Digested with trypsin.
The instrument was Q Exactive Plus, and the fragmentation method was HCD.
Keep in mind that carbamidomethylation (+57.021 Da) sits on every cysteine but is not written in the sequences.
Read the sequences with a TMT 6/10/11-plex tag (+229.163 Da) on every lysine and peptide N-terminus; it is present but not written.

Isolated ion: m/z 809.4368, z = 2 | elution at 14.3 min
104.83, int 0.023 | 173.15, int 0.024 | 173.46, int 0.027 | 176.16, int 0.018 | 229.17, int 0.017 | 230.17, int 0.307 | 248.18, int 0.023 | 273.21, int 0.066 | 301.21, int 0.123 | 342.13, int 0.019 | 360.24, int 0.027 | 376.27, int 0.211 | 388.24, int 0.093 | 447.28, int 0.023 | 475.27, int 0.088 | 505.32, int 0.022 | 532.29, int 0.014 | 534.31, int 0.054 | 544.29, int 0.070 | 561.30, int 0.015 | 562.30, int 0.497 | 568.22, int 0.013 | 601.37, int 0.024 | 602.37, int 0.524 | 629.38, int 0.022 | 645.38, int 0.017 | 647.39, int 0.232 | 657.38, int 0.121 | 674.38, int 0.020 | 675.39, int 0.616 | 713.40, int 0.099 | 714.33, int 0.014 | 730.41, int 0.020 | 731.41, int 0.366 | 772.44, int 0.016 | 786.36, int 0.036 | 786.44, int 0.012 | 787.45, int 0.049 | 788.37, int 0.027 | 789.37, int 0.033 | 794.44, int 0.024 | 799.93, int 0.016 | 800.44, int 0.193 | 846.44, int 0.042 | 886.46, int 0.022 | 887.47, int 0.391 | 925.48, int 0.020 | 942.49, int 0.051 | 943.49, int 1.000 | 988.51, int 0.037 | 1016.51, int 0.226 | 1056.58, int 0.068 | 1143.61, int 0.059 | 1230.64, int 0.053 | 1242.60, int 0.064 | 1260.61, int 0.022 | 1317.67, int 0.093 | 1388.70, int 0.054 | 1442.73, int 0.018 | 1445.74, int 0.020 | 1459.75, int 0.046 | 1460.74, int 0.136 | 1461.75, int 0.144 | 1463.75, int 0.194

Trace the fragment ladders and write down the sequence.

The precursor appears at m/z 809.4368 with charge 2+; its neutral mass is 1616.859 Da.

From a start of water plus a proton (19.018), the y ions read from the C-terminal end:
y1 376.27: +357.25 = K(+229.16)
y2 505.32: +129.05 = E
y3 602.37: +97.05 = P
y4 731.41: +129.04 = E
y5 846.44: +115.03 = D
y6 943.49: +97.05 = P
y7 1056.58: +113.09 = L/I
y8 1143.61: +87.03 = S
y9 1230.64: +87.03 = S
y10 1317.67: +87.03 = S
The whole peptide (MH+) lies 300.20 above the last y ion, matching A with the terminal +229.16

The b ladder begins at 1.007 (a proton) and is read from the N-terminus:
b1 301.21: +300.20 = A with the terminal +229.16
b2 388.24: +87.03 = S
b3 475.27: +87.03 = S
b4 562.30: +87.03 = S
b5 675.39: +113.09 = L/I
b6 772.44: +97.05 = P
b7 887.47: +115.03 = D
b8 1016.51: +129.04 = E
b10 1242.60: +226.09 = a gap, perhaps E + P
MH+ minus water minus the last b ion: 357.26 = K(+229.16)

We match the spectrum to ASSSIPDEPEK, calculated mass 1616.866 Da. Telling L from I takes more than these masses.

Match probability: 0.99
Identified fragments: 376.27 -> y1, 505.32 -> y2, 602.37 -> y3, 731.41 -> y4, 846.44 -> y5, 943.49 -> y6, 1056.58 -> y7, 1143.61 -> y8, 1230.64 -> y9, 1317.67 -> y10, 301.21 -> b1, 388.24 -> b2, 475.27 -> b3, 562.30 -> b4, 675.39 -> b5, 772.44 -> b6, 887.47 -> b7, 1016.51 -> b8, 1242.60 -> b10, 713.40 -> y4-H2O, 925.48 -> y6-H2O, 544.29 -> b4-H2O, 657.38 -> b5-H2O, 273.21 -> a1, 360.24 -> a2, 447.28 -> a3, 534.31 -> a4, 647.39 -> a5, 988.51 -> a8, 800.44 -> parent-H2O^2, 342.13 -> internal PDE, 568.22 -> internal PDEPE, 230.17 -> tag ion